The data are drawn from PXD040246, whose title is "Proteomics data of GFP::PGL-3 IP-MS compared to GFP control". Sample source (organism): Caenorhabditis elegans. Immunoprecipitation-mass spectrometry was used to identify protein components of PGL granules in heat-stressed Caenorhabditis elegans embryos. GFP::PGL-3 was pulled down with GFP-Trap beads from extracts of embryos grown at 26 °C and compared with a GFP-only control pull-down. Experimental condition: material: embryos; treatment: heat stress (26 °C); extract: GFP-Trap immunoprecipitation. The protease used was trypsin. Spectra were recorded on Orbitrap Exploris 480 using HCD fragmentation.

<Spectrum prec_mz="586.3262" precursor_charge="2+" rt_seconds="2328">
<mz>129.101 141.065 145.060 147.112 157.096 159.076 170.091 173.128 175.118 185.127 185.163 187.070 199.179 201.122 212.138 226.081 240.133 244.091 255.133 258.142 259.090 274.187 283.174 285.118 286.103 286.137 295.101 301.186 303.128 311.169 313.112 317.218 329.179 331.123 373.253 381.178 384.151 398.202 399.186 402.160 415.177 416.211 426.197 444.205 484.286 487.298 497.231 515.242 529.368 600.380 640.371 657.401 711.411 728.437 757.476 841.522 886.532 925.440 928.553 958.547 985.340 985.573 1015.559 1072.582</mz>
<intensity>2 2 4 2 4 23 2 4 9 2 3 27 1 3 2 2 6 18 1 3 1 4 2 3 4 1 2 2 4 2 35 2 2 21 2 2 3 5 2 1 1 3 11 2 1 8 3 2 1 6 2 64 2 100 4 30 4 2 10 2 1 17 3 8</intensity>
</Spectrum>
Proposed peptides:
1. DAGSIAGLNVVR | high, 99%
Modifications: none | Chemical formula: C49H86N16O17 | Theoretical neutral mass: 1170.6357 Da | Precursor error: +1.8 ppm | Share of listed intensity explained: 85% | Cleavages seen: 10 of 11 | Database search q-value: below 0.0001 | Protein match: Endoplasmic reticulum chaperone BiP homolog (hsp-4, P20163) | Measured neutral mass: 1170.638 Da
Assignments: 175.118 = y1 +R, 274.187 = y2 +V, 373.253 = y3 +V, 487.298 = y4 +N, 600.380 = y5 +L, 657.401 = y6 +G, 728.437 = y7 +A, 841.522 = y8 +I, 928.553 = y9 +S, 985.573 = y10 +G, 187.070 = b2 +DA, 244.091 = b3 +G, 331.123 = b4 +S, 444.205 = b5 +I, 515.242 = b6 +A, 640.371 = y6-NH3, 711.411 = y7-NH3, 484.286 = y10-H2O++, 226.081 = b3-H2O, 313.112 = b4-H2O, 426.197 = b5-H2O, 497.231 = b6-H2O, 159.076 = a2, 303.128 = a4, 416.211 = a5, 145.060 = GS internal, 173.128 = SI-CO internal, 185.127 = IA internal, 201.122 = SI internal, 240.133 = GSI-H2O internal, 258.142 = GSI internal, 329.179 = AGSI internal